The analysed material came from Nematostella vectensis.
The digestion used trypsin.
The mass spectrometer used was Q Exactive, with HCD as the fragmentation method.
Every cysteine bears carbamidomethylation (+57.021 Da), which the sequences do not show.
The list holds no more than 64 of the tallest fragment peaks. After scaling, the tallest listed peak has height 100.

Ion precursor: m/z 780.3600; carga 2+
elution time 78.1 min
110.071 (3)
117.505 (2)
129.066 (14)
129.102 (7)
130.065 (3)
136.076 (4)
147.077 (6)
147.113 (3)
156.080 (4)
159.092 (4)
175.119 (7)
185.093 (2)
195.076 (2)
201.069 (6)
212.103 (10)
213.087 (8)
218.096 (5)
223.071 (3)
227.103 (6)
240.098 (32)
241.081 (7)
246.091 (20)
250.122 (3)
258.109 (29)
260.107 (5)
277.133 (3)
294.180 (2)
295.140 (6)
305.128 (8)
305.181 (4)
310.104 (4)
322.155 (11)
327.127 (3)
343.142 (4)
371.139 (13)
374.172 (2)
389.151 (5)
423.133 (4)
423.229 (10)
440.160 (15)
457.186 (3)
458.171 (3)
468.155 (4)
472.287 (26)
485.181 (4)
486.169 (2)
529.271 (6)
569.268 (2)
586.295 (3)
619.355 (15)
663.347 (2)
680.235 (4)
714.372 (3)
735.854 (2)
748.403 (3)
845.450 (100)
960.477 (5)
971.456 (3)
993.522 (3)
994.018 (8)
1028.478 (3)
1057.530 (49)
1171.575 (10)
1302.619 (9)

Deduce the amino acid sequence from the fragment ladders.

Since the precursor at m/z 780.3600 has charge 2+, its neutral mass is 1558.705 Da.

We read the y series from the C-terminus, starting from water plus a proton (19.018):
y1 175.119: +156.101 = R
y ion 472.287: +297.168 = a stretch that the mass alone does not identify
y ion 619.355: +147.068 = F
y ion 748.403: +129.048 = E
y ion 845.450: +97.047 = P
y ion 960.477: +115.027 = D
y ion 1057.530: +97.053 = P
y ion 1171.575: +114.045 = N
y ion 1302.619: +131.044 = M
Step from the last y ion to MH+: 257.09 = tentatively C(+57.02) + P, or E + Q, order unknown

b series, N-terminal residue first, counted from a proton (1.007):
b2 258.109: +257.102 = tentatively A + W, or C(+57.02) + P, or E + Q, order unknown
b3 389.151: +131.042 = M

The steps fix <gap 257.102>MNPDPEF<gap 297.168>R, where a mass stands for residues that they leave open.

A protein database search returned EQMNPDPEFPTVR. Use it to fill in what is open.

257.102 = EQ (calculated 257.101)
297.168 = PTV (calculated 297.169)
Calculated mass 1558.709 Da; observed 1558.705 Da.

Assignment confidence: 99%
Peak labels: 175.119 y1; 185.093 int PD-CO; 212.103 int NP; 213.087 int PD; 218.096 int MN-CO; 227.103 int PE; 240.098 b2-H2O; 241.081 b2-NH3; 246.091 int MN; 258.109 b2; 260.107 int QM; 327.127 int NPD; 343.142 int MNP; 371.139 b3-H2O; 374.172 int PEF; 389.151 b3; 423.229 y7^2+; 458.171 int MNPD; 472.287 y4; 485.181 b4-H2O; 486.169 b4-NH3; 529.271 y9^2+; 586.295 y10^2+; 619.355 y5; 748.403 y6; 845.450 y7; 960.477 y8; 1057.530 y9; 1171.575 y10; 1302.619 y11